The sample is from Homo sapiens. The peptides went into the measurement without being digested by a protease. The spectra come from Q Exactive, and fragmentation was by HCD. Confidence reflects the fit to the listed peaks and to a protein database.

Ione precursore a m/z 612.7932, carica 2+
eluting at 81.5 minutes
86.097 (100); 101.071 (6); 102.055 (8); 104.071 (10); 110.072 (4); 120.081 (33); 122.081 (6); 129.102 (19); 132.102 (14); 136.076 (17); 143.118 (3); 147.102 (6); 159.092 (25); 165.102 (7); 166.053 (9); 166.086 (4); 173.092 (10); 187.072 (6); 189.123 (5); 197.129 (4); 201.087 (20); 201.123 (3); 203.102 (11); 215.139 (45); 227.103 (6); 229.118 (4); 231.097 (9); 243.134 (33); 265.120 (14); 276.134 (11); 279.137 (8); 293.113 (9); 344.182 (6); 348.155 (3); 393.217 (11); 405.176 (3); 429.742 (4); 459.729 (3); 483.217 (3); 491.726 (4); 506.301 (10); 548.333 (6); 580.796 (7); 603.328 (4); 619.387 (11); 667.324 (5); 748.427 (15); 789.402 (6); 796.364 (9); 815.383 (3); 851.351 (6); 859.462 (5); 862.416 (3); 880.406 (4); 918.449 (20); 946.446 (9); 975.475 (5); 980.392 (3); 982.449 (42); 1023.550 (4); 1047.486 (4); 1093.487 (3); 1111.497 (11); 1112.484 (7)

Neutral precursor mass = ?
1223.572 Da, where the mass equals 2 times (m/z − 1.00728).

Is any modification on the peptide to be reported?
Yes, this peptide carries oxidation on M8.

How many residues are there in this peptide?
9 amino acid residues.

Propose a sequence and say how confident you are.
#1 IEWERTMM[+15.9949]L, probability 99%

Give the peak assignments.
imm L/I = 86.097, a2 = 215.139, y7 = 982.449, b2 = 243.134, imm W = 159.092, a7 = 918.449, y1 = 132.102, y8 = 1111.497, b7 = 946.446, y6 = 796.364, imm E = 102.055, y2 = 279.137, p-CH4SO 2+ = 580.796, y5 = 667.324, y7 2+ = 491.726, y8-CH4SO = 1047.486, y5-CH4SO = 603.328, y7-CH4SO 2+ = 459.729, y7-NH3 2+ = 483.217, b8 = 1093.487
Probable second peptide in the scan: AEFQELLKVM[+15.9949] [z=2] - y1 = 166.053, b2 = 201.087, y2 = 265.120, b3 = 348.155, y3 = 393.217, y4 = 506.301, y5 = 619.387, y6 = 748.427, y8 = 1023.550